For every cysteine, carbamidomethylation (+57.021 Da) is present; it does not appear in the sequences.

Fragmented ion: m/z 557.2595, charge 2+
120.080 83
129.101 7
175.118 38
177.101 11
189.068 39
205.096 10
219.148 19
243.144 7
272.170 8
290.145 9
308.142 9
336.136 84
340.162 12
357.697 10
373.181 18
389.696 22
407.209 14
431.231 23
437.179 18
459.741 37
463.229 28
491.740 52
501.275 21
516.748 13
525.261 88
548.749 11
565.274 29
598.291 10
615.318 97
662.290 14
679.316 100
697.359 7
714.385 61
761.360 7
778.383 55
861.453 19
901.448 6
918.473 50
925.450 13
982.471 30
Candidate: MGFVNKM[+15.9949]DR
ID confidence: 99%
Modified residues: oxidation on M7; Molecular formula: C46H76N14O14S2; Theoretical neutral mass: 1112.5107 Da; Error: -5.6 ppm; Bond coverage: 8 of 8; From protein: Elongation factor G (fusA, A5FMY3); Neutral mass: 1112.504 Da
Annotated peaks:
ion	m/z
F immonium	120.080
y1	175.118
int GF-CO	177.101
b2	189.068
int GF	205.096
int NK	243.144
y2	290.145
a3	308.142
b3	336.136
y5^2	340.162
y6-CH4SO^2	357.697
y3-CH4SO	373.181
y6^2	389.696
y7-CH4SO^2	431.231
y3	437.179
y8-CH4SO^2	459.741
y7^2	463.229
y8^2	491.740
y4-CH4SO	501.275
p-CH4SO^2	525.261
p-NH3^2	548.749
y4	565.274
y5-CH4SO	615.318
y5-NH3	662.290
y5	679.316
y6-CH4SO	714.385
y6-NH3	761.360
y6	778.383
y7-CH4SO	861.453
y8-CH4SO	918.473
y7	925.450
y8	982.471

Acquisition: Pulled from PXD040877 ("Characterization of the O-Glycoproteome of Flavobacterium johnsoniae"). The sample was prepared from Flavobacterium johnsoniae UW101. Enzyme: trypsin. Acquisition was done on Orbitrap Fusion Lumos.